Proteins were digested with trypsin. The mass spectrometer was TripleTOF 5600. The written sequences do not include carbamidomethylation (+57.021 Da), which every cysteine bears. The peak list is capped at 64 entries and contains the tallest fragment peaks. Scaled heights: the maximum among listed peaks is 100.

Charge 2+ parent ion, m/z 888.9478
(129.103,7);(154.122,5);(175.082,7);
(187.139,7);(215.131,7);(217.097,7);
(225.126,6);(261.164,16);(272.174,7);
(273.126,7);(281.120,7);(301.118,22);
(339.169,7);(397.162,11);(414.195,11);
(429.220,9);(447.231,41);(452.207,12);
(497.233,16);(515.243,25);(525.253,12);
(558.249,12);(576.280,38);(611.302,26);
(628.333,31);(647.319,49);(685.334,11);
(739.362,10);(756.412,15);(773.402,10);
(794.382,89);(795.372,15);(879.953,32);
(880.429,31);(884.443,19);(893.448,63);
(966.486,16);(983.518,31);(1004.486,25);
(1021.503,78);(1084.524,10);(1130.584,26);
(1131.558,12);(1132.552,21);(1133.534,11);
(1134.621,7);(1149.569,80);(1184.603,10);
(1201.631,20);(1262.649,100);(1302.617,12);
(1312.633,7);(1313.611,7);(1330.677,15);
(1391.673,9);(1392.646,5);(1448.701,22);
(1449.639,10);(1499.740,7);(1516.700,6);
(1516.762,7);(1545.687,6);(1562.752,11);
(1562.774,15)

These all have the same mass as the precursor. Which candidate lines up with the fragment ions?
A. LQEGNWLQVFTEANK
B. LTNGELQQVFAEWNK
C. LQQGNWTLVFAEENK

Result: B, LTNGELQQVFAEWNK.

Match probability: 99%
Peak identities: 447.231: y(3)+ +WNK, 576.280: y(4)+ +E, 647.319: y(5)+ +A, 794.382: y(6)+ +F, 893.448: y(7)+ +V, 1021.503: y(8)+ +Q, 1149.569: y(9)+ +Q, 1262.649: y(10)+ +L, 1391.673: y(11)+ +E, 1448.701: y(12)+ +G, 1562.752: y(13)+ +N, 515.243: b(5)+, 628.333: b(6)+ +L, 884.443: b(8)+ +QQ, 983.518: b(9)+ +V, 1130.584: b(10)+ +F, 1201.631: b(11)+ +A, 1330.677: b(12)+ +E, 1516.762: b(13)+ +W, 129.103: y(1)-H2O+, 429.220: y(3)-H2O+, 1004.486: y(8)-NH3+, 1131.558: y(9)-H2O+, 1132.552: y(9)-NH3+, 497.233: b(5)-H2O+, 611.302: b(6)-NH3+, 739.362: b(7)-NH3+, 966.486: b(9)-NH3+, 1184.603: b(11)-NH3+, 1312.633: b(12)-H2O+, 1313.611: b(12)-NH3+, 1499.740: b(13)-NH3+, 879.953: precursor-H2O++, 880.429: precursor-NH3++, 414.195: int(NGEL)